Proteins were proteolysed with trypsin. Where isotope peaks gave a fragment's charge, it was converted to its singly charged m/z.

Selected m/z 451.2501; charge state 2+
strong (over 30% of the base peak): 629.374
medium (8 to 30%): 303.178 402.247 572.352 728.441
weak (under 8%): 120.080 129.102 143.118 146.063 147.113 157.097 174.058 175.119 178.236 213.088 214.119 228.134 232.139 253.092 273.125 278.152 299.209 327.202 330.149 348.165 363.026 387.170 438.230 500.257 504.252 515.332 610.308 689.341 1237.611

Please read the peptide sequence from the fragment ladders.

The precursor at m/z 451.2501 with charge 2+ has a neutral mass of 900.486 Da.

Series: y; read from: C-terminus; start: water plus a proton (19.018):
y1 175.119: +156.101 = R
y2 232.139: +57.020 = G
y3 303.178: +71.039 = A
y4 402.247: +99.069 = V
y5 515.332: +113.085 = L/I
y6 572.352: +57.020 = G
y7 629.374: +57.022 = G
y8 728.441: +99.067 = V
Interval from the last y ion to the full peptide (MH+): 173.05 = M with the terminal +42.01

b series, N-terminal residue first, counted from a proton (1.007):
b1 174.058: +173.051 = M with the terminal +42.01
b2 273.125: +99.067 = V
b3 330.149: +57.024 = G
b4 387.170: +57.021 = G
b5 500.257: +113.087 = L/I

We match the spectrum to [Acetyl]-MVGGLVAGR, calculated mass 900.485 Da. The mass differences alone cannot distinguish L from I.

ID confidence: 0.99
Identified fragments:
129.102 int(VG-CO)
146.063 a(1)
157.097 int(VG)
174.058 b(1)
175.119 y(1)
214.119 int(VGG)
228.134 int(GGL)
232.139 y(2)
273.125 b(2)
303.178 y(3)
327.202 int(VGGL)
330.149 b(3)
387.170 b(4)
402.247 y(4)
500.257 b(5)
515.332 y(5)
572.352 y(6)
629.374 y(7)
728.441 y(8)